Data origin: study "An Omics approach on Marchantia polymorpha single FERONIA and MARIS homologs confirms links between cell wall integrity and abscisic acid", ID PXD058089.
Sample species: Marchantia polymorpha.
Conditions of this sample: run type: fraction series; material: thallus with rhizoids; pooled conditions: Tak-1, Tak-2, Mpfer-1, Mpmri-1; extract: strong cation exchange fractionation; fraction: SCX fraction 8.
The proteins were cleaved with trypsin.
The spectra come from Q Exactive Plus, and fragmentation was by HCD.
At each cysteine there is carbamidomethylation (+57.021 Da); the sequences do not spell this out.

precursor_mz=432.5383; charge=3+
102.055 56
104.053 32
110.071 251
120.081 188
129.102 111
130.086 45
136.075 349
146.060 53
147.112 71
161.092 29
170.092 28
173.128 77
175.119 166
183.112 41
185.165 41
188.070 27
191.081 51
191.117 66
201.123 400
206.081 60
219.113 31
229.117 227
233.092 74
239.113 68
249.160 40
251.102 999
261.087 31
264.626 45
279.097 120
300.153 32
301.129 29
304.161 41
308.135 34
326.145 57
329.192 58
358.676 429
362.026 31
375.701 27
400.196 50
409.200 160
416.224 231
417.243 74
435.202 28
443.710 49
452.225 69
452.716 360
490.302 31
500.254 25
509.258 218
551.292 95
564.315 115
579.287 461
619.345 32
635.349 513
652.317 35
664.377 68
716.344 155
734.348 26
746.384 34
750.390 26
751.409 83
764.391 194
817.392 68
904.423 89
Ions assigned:
y(1) +R	175.119
y(3) +GP	329.192
y(4) +S	416.224
y(5) +Y	579.287
y(6) +H	716.344
y(6)++	358.676
y(7) +T	817.392
y(7)++	409.200
y(8) +S	904.423
y(8)++	452.716
y(9)++ +I	509.258
b(2) +DY	279.097
y(7)-H2O++	400.196
y(8)-H2O++	443.710
y(9)-H2O++	500.254
b(2)-H2O	261.087
a(2)	251.102
internal-IS-CO	173.128
internal-IS-H2O	183.112
internal-IS	201.123
internal-TH	239.113
internal-HY	301.129
internal-STH-H2O	308.135
internal-STH	326.145
imm(H)	110.071
imm(Y)	136.075
Candidate sequences:
1. DYISTHYSGPR: confident, 99%
Modifications: none | Intensity explained: 64% | Precursor neutral mass: 1294.593 Da